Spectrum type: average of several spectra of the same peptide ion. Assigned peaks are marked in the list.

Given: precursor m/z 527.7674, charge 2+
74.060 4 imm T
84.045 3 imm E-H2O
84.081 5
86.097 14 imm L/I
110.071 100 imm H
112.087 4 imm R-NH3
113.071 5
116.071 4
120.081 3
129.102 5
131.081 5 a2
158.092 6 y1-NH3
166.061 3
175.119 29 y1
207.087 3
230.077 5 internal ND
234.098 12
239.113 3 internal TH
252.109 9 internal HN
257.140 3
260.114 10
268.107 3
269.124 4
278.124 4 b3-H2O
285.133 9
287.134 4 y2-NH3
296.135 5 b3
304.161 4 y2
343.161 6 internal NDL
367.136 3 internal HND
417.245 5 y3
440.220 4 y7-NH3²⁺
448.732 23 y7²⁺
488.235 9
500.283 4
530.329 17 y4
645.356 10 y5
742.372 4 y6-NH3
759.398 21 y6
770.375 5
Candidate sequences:
#1 GTHNDLLER (near certain, 99%)
Modified residues: none | Theoretical neutral mass: 1053.5203 Da | Bond coverage: 7 of 8 | Order not shown by the fragments: G1-T2

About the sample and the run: Taxonomy: Escherichia coli. Fragmentation technique: HCD.